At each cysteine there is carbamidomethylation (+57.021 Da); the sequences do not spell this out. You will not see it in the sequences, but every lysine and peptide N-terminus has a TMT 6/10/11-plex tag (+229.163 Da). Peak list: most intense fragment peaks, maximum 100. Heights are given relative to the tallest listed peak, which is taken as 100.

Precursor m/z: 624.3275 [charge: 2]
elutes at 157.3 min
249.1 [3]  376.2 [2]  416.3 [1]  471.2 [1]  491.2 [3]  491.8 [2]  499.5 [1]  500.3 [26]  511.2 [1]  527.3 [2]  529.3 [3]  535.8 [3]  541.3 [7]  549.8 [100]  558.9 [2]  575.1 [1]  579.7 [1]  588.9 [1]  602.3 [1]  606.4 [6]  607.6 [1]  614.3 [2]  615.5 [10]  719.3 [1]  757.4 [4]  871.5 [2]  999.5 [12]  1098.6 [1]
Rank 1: ADIVENQVM - 99%
Modifications: only the fixed ones; Molecular formula: C50[13C]4H91N12[15N]O18S; Calculated monoisotopic mass: 1246.6430 Da; Error: -2.1 ppm; Share of listed intensity explained: 19%; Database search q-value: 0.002; Residues whose order the peaks leave open: A1-I3, V4-E5
Fragment ions:
- 249.1: y2
- 491.2: y4
- 529.3: b3
- 757.4: b5
- 871.5: b6
- 999.5: b7
- 1098.6: b8
- 615.5: p-H2O++

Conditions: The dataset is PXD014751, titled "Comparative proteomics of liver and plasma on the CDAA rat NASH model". The analysed material came from Rattus norvegicus. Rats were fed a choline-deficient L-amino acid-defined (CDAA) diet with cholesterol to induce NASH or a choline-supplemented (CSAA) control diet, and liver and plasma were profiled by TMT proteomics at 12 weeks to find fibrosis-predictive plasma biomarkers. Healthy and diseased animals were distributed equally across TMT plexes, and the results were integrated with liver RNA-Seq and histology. Sample conditions: strain: Han Wistar (RjHan:WI); time: 12 weeks on diet; diet: CDAA and CSAA animals mixed in one TMT plex. The protease here was trypsin. Fragmentation was carried out by CID, with Orbitrap Fusion Lumos as the instrument. Fragment masses are of low resolution, good to about 0.5 m/z.